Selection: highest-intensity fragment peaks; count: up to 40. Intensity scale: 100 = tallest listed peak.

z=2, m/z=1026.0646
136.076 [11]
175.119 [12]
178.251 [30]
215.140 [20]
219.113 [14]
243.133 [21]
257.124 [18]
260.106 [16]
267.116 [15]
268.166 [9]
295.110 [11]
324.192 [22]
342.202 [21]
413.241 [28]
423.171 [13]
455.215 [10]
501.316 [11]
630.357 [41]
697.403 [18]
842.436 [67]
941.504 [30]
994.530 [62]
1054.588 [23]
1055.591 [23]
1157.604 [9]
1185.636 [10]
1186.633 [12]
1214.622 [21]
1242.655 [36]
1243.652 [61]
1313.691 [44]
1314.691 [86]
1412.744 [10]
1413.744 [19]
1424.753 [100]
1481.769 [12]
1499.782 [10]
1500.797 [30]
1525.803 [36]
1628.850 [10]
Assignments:
y1 +R 175.119
y7 697.403
y10 +PAE 994.530
y11 +Y 1157.604
y12 +G 1214.622
y14 +PL 1424.753
y15 +T 1525.803
b2 +EI 243.133
b3 +V 342.202
b4 +A 413.241
b3-18 324.192
a2 215.140
internal-PLG 268.166
immonium Y 136.076
Peptide: EIVAITPLGYPAESPVAAPR
P(correct): 99%
Formula: C94H151N23O28; Precursor mass error: +2.3 ppm; Precursor neutral mass: 2050.115 Da; Residues whose order the peaks leave open: E1-I2, P7-L8, P11-E13, S14-P19
Likely also present: YMQQSVAGMIVPDEIVNR, 2+, precursor 1025.51. Ions: b2 295.110, b3 423.171, y4 501.316, y5 630.357, y7 842.436, y8 941.504, y9 1054.588, y10 1185.636, y11 1242.655, y12 1313.691, y14 1499.782

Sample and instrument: Sampled organism(s): Moorella thermoacetica ATCC 39073. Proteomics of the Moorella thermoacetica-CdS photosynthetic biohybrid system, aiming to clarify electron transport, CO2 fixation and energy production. Sample details: strain: ATCC 39073. The sample was digested using trypsin. The instrument in this experiment was Orbitrap Fusion Lumos; ions were fragmented by HCD.